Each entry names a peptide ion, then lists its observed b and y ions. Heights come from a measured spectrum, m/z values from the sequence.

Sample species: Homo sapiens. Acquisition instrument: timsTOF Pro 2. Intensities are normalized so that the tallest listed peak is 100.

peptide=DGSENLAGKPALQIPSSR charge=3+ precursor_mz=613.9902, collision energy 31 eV
260.09	21	b3
389.13	88	b4
446.24	40	y4
503.17	28	b5
548.83	78	y10^2
559.32	52	y5
577.34	45	y11^2
612.86	52	y12^2
616.26	27	b6
669.40	28	y13^2
687.29	27	b7
687.38	41	y6
726.42	40	y14^2
790.94	29	y15^2
800.46	49	y7
862.97	100	y17^2
968.55	73	y9
1153.58	11	b12
1281.64	61	b13
1394.73	46	b14

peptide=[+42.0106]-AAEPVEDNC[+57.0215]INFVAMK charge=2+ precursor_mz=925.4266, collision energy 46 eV
278.15	36	y2
314.13	48	b3
349.19	68	y3
411.19	100	b4
448.26	42	y4
510.26	40	b5
595.33	42	y5
639.30	17	b6
709.37	43	y6
822.45	62	y7
868.37	64	b8
982.48	39	y8
1028.40	32	b9
1096.53	42	y9
1211.55	18	y10
1340.60	32	y11
1439.67	16	y12
1536.72	29	y13

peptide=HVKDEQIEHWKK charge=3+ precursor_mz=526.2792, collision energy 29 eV
237.13	43	b2
425.72	51	b7^2
461.29	52	y3
480.26	50	b4
558.78	56	b9^2
598.35	57	y4
609.30	35	b5
651.81	28	b10^2
670.85	32	y10^2
715.86	21	b11^2
720.39	100	y11^2
727.39	21	y5
737.36	30	b6
840.47	11	y6
979.48	23	b8